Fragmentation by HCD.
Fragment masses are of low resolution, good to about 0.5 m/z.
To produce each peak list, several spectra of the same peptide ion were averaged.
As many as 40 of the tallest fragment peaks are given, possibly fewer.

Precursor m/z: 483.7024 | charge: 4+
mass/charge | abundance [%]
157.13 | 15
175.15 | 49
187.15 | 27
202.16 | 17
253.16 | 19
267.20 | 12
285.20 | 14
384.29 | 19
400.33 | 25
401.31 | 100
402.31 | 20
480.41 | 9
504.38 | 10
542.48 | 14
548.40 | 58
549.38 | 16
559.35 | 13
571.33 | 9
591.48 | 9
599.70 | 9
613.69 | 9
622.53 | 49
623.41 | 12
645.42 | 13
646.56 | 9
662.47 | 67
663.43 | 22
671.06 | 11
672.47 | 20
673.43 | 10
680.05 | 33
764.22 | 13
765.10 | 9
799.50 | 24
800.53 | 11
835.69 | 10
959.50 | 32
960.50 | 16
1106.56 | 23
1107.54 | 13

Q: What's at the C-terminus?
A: R (arginine).

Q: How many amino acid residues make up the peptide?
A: A total of 15 residues.

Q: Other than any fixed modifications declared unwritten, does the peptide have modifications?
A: Yes, namely carbamidomethylation on C9.

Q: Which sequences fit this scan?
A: GESNWDHFC[Carbamidomethyl]HNFPER [0.99]

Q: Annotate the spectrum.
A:
y1	175.15
y3	401.31
y4	548.40
y5	662.47
y6	799.50
y6++	400.33
y7	959.50
y7++	480.41
y8	1106.56
y9++	622.53
y10++	680.05
b2	187.15
y1-H2O	157.13
y3-NH3	384.29
y5-NH3	645.42
y10-H2O++	671.06
y3 13C	402.31
y4 13C	549.38
y5 13C	663.43
y6 13C	800.53
y7 13C	960.50
y8 13C	1107.54

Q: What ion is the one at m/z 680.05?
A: The peak at m/z 680.05 is the ion y10++, which here means the last 10 residues (DHFCHNFPER), charge 2+.

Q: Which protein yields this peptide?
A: 4-hydroxy-7-methoxy-3-oxo-3,4-dihydro-2H-1,4-benzoxazin-2-yl glucoside beta-D-glucosidase 2, chloroplastic (GLU2, Q41761), residues 100 to 114.

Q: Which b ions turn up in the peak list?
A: b2.

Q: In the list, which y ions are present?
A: y1, y3, y4, y5, y6, y7, y8, y9 and y10.